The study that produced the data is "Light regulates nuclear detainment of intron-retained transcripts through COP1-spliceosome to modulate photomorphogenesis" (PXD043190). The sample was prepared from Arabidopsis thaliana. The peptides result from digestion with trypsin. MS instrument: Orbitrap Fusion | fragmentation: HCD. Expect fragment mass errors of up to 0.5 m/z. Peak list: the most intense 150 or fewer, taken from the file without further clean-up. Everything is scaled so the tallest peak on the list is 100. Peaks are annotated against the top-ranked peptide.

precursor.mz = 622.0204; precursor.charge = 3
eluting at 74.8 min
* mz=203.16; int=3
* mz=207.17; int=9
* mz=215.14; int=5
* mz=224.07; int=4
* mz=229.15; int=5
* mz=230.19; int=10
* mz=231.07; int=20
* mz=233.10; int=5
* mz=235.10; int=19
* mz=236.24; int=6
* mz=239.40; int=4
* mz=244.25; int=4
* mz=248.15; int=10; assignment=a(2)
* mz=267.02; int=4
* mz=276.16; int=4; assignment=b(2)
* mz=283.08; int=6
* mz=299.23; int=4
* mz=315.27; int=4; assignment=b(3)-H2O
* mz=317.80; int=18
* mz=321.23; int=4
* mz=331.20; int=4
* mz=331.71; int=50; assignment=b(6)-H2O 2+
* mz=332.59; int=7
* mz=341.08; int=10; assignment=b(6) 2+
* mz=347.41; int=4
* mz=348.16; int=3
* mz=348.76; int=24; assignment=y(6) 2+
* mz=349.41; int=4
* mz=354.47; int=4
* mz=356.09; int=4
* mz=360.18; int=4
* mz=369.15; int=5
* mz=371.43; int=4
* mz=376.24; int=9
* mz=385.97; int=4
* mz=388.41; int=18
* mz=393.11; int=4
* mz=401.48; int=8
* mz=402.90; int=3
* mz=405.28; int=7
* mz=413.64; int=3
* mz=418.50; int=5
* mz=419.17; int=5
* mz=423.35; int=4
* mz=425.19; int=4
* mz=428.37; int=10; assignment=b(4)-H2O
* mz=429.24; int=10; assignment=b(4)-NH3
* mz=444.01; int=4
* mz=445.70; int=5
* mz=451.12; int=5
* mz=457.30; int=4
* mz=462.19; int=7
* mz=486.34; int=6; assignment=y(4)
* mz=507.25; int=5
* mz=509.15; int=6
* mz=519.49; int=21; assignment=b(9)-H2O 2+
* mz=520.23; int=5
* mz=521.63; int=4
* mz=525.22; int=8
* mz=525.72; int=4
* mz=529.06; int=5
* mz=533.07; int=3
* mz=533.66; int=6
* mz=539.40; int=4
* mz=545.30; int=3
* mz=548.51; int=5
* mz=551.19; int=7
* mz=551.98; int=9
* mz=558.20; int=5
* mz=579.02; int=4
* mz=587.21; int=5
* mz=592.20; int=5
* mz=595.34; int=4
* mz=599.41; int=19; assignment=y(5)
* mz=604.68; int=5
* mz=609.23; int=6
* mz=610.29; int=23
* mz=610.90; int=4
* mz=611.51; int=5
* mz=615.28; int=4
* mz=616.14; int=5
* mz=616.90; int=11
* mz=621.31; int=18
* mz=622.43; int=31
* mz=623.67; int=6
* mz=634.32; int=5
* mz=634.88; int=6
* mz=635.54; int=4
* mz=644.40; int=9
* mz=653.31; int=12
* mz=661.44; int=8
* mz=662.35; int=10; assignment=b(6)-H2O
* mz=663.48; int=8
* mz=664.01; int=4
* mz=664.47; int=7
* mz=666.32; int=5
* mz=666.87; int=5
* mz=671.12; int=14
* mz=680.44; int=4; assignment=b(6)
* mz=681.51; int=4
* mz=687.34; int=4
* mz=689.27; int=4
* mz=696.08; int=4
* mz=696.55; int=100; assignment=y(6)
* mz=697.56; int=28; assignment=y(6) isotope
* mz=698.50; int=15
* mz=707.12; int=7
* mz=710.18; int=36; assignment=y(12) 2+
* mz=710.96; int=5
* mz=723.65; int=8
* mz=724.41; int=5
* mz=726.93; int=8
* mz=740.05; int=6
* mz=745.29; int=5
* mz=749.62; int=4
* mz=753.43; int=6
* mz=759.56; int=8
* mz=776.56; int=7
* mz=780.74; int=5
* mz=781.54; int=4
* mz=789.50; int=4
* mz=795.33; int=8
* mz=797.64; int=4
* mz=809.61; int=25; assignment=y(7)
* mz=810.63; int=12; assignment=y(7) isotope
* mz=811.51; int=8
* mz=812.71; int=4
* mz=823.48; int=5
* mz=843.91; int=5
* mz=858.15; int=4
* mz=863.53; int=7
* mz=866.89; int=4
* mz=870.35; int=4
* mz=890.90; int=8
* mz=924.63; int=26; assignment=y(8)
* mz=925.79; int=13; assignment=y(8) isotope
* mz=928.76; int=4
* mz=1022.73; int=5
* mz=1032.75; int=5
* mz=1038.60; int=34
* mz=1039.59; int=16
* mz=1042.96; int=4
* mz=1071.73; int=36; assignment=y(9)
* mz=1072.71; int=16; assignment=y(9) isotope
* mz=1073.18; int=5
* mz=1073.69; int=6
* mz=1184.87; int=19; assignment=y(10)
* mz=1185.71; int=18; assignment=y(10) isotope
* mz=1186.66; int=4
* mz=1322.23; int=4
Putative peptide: QFGIPHLFDLPIRPTL - 0.99
Modifications: none
Chemical formula: C90H138N22O21
Calculated mass: 1863.0407 Da
Mass error: -0.7 ppm
Bond coverage: 9 of 15
From protein: Fe-S cluster assembly factor HCF101, chloroplastic (HCF101, Q6STH5)
Protein positions: 370-385
Organism: Arabidopsis thaliana
Observed mass: 1863.039 Da
Residues the ladder does not order: Q1-F2, G3-I4, P5-H6, R13-L16